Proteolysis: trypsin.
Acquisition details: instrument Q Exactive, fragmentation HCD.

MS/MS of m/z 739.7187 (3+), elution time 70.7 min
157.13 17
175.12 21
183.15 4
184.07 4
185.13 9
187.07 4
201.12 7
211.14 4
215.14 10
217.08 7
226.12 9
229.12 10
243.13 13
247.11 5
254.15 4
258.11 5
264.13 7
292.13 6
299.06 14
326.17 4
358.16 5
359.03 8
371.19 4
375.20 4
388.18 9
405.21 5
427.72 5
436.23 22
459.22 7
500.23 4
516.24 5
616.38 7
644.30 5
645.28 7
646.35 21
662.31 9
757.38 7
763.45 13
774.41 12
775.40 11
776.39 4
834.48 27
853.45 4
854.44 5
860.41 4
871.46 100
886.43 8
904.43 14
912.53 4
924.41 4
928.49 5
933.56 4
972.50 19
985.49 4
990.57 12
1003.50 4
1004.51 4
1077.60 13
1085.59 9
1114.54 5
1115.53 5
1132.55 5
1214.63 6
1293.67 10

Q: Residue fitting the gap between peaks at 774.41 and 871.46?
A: Measured gap 97.05 versus residue mass 97.05: a match to proline (P).

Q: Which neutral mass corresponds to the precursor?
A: The value is 2216.134 Da, the product of (m/z − 1.00728) and 3.

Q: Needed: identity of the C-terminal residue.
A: Arginine (R)

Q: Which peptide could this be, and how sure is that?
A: QYLAGELEVELTPQGTLAER
Certainty: confident, 99%

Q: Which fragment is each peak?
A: 175.12 = y1, 375.20 = y3, 646.35 = y6, 774.41 = y7, 871.46 = y8, 436.23 = y8^2, 972.50 = y9, 1085.59 = y10, 1214.63 = y11, 292.13 = b2, 405.21 = b3, 662.31 = b6, 775.40 = b7, 904.43 = b8, 1003.50 = b9, 1132.55 = b10, 853.45 = y8-H2O, 854.44 = y8-NH3, 427.72 = y8-NH3^2, 388.18 = b3-NH3, 459.22 = b4-NH3, 516.24 = b5-NH3, 644.30 = b6-H2O, 645.28 = b6-NH3, 757.38 = b7-H2O, 886.43 = b8-H2O, 985.49 = b9-H2O, 1114.54 = b10-H2O, 1115.53 = b10-NH3, 264.13 = a2, 157.13 = internal LA-CO, 185.13 = internal LA, 187.07 = internal GE, 201.12 = internal EV-CO, 215.14 = internal LT, 226.12 = internal PQ, 229.12 = internal EV, 243.13 = internal EL, 258.11 = internal AGE, 1004.51 = b9 13C

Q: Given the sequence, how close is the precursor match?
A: We calculate m/z 739.7181, so the error is +0.8 ppm.

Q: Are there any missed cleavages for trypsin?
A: It has none.

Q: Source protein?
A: Succinyl-CoA:3-ketoacid coenzyme A transferase 1, mitochondrial (OXCT1, Q29551), residues 125 to 144; number of other genes with the same peptide: 12.